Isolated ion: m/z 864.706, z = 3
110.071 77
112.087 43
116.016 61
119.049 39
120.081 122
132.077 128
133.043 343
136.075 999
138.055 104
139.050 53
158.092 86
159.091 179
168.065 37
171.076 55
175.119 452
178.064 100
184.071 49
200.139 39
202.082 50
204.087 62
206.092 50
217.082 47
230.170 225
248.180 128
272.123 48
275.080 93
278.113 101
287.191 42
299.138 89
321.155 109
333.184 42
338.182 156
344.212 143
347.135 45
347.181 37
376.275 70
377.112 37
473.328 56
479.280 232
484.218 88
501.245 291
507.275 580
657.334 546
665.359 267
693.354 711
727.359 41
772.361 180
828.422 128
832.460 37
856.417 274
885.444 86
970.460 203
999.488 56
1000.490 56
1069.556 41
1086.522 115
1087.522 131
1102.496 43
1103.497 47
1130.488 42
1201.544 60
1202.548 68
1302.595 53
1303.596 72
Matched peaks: 175.12 -> y_1+, 338.18 -> y_2+, 501.25 -> y_3+, 657.33 -> y_5+, 772.36 -> y_6+, 885.44 -> y_7+, 999.49 -> y_8+, 1086.52 -> y_9+, 1201.54 -> y_10+, 1302.60 -> y_11+, 287.19 -> b_1+, 344.21 -> b_2+, 507.28 -> b_3+, 693.35 -> b_4+, 856.42 -> b_5+, 970.46 -> b_6+, 1130.49 -> b_7+, 158.09 -> y_1-NH3+, 321.16 -> y_2-NH3+, 484.22 -> y_3-NH3+, 479.28 -> a_3+, 665.36 -> a_4+, 828.42 -> a_5+, 1102.50 -> a_7+, 184.07 -> internal-SN-H2O, 202.08 -> internal-SN, 217.08 -> internal-TD, 272.12 -> internal-N[Deamidated]GV, 275.08 -> internal-NC[Carbamidomethyl], 278.11 -> internal-YN, 377.11 -> internal-C[Carbamidomethyl]TD, 112.09 -> imm. R-NH3, 133.04 -> imm. C(cam), 136.08 -> imm. Y, 159.09 -> imm. W, 230.17 -> intact tag, 1000.49 -> y_8+ 13C, 1087.52 -> y_9+ 13C, 1103.50 -> a_7+ 13C, 1202.55 -> y_10+ 13C, 1303.60 -> y_11+ 13C
Sequence: [TMT6plex]-GGYWYNC[Carbamidomethyl]C[Carbamidomethyl]TDSNLN[Deamidated]GVYYR (99%)
Monoisotopic mass: 2591.1048 Da
Explained intensity: 83%
Bond coverage: 17 of 18
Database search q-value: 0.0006
Taxon: Mus musculus
Neutral mass: 2591.096 Da

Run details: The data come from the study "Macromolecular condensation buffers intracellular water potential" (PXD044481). Organism: Mus musculus. Recorded for this sample: material: primary lung fibroblasts; tmt channels: control, hypoosmotic, hyperosmotic, low temperature, high temperature (duplicates) mixed in one run. Peptides were produced with trypsin as the protease. Spectra were recorded on Q Exactive using HCD fragmentation.